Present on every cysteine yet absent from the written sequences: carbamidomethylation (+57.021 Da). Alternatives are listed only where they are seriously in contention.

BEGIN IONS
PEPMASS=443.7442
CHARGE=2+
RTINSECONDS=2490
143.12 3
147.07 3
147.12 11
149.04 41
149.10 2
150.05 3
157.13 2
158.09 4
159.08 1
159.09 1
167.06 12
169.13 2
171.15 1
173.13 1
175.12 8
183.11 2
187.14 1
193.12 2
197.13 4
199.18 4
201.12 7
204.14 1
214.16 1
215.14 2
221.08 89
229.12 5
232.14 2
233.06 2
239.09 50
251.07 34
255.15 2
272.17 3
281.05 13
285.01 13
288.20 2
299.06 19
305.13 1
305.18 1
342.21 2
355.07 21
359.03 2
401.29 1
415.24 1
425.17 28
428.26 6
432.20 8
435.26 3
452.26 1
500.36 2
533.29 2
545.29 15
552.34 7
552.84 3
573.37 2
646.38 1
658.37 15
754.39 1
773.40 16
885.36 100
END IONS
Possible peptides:
#1 LDIICPR [good, 90%]
Mods: only the fixed ones; Calculated monoisotopic mass: 885.4742 Da; Matched intensity: 14%; Bonds covered: 6 of 6; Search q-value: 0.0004; Order not shown by the fragments: none
Peak assignments: y1-NH3 = 158.09 | y1 = 175.12 | a2 = 201.12 | b2 = 229.12 | y2-NH3 = 255.15 | y2 = 272.17 | b3 = 342.21 | y3 = 432.20 | y4 = 545.29 | y5 = 658.37 | y6 = 773.40

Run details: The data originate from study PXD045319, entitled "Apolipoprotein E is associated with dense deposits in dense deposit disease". The sample was obtained from Homo sapiens. Sample details: material: laser-microdissected glomeruli (FFPE kidney biopsy); clinical group: C3 glomerulonephritis. The enzyme used for digestion was trypsin.